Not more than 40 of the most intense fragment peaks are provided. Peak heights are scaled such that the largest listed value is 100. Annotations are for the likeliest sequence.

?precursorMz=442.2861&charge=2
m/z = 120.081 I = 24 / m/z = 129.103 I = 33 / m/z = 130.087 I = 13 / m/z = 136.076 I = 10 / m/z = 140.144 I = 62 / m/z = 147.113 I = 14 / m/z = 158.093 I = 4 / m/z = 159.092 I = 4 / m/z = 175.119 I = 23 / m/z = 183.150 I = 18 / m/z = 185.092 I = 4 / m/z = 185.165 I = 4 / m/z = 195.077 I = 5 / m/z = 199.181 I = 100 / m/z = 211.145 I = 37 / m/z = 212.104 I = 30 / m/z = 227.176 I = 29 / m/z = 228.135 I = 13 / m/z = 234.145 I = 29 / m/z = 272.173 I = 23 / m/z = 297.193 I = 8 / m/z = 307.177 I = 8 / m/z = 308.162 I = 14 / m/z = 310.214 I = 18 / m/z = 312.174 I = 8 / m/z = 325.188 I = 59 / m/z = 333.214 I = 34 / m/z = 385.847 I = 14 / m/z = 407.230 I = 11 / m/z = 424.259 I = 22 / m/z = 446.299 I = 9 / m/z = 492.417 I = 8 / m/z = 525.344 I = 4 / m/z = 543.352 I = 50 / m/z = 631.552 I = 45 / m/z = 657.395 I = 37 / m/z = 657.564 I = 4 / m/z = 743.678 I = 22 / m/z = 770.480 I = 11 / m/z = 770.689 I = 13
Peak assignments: 147.113 y1 | 234.145 y2 | 333.214 y3 | 446.299 y4 | 543.352 y5 | 657.395 y6 | 770.480 y7 | 227.176 b2 | 129.103 y1-H2O | 130.087 y1-NH3 | 525.344 y5-H2O | 199.181 a2 | 310.214 int(PLV) | 325.188 int(LNP) | 424.259 int(NPLV)
ID: LLNPLVSK 0.99
Modified residues: none
Observed mass: 882.558 Da
Stretches of unproven order: none

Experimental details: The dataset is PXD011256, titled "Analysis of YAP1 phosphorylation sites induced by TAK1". In terms of species, the sample is from Homo sapiens. Experimental condition: strain: HEK293T; material: cells; genotype: Flag-YAP with HA-TAK1 kinase-dead overexpression; extract: anti-Flag immunoprecipitate (YAP). Cleaved with trypsin. The mass spectrometer used was LTQ Orbitrap Elite, with HCD as the fragmentation method.